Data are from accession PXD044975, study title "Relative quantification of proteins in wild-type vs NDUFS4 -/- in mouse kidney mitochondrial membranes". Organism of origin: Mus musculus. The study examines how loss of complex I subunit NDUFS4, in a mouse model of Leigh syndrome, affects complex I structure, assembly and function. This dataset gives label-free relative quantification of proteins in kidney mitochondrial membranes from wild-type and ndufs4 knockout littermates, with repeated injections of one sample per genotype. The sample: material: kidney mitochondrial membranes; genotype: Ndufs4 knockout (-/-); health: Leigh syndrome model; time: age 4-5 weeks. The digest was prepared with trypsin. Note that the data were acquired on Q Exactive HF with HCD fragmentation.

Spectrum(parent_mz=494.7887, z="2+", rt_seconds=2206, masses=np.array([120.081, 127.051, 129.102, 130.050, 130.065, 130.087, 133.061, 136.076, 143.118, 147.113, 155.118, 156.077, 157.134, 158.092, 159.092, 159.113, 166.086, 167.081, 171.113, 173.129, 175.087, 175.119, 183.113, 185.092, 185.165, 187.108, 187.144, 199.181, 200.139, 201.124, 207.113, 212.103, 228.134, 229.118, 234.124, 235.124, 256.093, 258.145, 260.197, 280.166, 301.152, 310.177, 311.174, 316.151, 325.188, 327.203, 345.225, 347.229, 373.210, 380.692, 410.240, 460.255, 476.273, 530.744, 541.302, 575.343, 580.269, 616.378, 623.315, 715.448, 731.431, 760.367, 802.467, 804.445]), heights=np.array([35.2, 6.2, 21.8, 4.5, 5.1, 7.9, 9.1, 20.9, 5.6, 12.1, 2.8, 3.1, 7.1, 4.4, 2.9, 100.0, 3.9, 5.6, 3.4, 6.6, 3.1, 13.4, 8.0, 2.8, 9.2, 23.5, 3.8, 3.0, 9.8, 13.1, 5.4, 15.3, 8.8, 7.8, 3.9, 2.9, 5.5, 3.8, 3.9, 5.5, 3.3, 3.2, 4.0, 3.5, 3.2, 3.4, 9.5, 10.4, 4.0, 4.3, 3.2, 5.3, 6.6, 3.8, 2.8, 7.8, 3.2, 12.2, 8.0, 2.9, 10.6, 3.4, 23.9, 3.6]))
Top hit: SVAGVVESLK (secure)
Mods: none
Molecular formula: C43H77N11O15
Monoisotopic mass: 987.5601 Da
Error: +2.8 ppm
Backbone bonds with an ion: 7 of 9
Protein's organism: Mus musculus
Termini: one end was not made by the enzyme
Residues whose order the peaks leave open: S1-V2, G4-V5
Marked peaks: 129.102 (y1-H2O); 130.087 (y1-NH3); 147.113 (y1); 159.113 (a2); 187.108 (b2); 228.134 (internal VAG); 258.145 (b3); 260.197 (y2); 316.151 (internal VES); 327.203 (internal VAGV); 347.229 (y3); 476.273 (y4); 575.343 (y5); 731.431 (y7); 802.467 (y8)